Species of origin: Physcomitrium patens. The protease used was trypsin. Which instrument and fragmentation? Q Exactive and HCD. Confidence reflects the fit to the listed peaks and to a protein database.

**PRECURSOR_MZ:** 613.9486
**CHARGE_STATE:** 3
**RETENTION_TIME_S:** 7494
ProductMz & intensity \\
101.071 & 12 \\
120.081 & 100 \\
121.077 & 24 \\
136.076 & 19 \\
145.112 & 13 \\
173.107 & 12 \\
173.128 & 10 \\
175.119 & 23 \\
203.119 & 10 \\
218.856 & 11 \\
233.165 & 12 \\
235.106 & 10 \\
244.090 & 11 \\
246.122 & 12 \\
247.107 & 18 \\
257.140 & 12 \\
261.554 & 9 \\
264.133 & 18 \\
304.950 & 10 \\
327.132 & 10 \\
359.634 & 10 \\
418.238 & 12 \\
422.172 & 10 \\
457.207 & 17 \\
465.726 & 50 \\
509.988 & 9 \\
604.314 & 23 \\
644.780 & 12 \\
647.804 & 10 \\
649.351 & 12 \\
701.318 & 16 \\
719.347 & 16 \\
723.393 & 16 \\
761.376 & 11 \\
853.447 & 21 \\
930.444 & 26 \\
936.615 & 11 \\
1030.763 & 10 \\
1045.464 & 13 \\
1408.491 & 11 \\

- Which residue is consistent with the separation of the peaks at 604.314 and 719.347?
  A residue mass of 115.027, that of aspartate (D), matches the observed gap of 115.033.

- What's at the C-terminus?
  Arginine, i.e. R.

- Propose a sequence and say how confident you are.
  QYFLNEDPNDWKDR 99%

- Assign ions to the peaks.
  * 101.07 = a1
* 120.08 = imm. F
* 136.08 = imm. Y
* 175.12 = y1
* 244.09 = internal-NE
* 264.13 = a2
* 327.13 = internal-DPN
* 418.24 = y3
* 422.17 = b3-NH3
* 457.21 = y7-NH3^2
* 465.73 = y7^2
* 604.31 = y4
* 644.78 = y10^2
* 701.32 = y11^2
* 719.35 = y5
* 930.44 = y7
* 1045.46 = y8

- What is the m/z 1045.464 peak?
  m/z 1045.464 is due to y8, that is, the last 8 residues (DPNDWKDR), charge 1+.

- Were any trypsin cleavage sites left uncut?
  1, on the C-terminal side of K12.

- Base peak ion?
  m/z 120.081 is assigned as imm. F, that is, the immonium ion of phenylalanine.